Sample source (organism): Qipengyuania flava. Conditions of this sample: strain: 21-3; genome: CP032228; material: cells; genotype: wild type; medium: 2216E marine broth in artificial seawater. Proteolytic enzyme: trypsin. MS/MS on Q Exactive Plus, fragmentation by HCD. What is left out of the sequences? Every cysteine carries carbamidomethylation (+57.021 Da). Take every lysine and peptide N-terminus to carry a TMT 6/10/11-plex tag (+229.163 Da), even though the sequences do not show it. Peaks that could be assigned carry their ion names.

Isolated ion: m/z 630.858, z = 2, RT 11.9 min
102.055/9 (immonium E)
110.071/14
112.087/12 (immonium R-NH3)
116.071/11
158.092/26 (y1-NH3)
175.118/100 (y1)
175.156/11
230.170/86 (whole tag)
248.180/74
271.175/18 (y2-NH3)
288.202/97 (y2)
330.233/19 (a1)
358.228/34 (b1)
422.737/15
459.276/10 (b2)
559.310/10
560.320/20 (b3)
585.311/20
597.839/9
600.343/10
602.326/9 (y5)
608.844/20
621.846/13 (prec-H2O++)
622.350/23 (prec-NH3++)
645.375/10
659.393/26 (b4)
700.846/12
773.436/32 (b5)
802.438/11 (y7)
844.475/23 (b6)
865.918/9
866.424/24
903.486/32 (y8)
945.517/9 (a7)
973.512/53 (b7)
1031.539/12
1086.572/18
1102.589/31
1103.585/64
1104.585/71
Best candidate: QTTVNAELR, probability 99%
Modified residues: only the fixed ones; Monoisotopic mass: 1259.7037 Da; Matched intensity: 60%; Bonds covered: 8 of 8; Order not shown by the fragments: none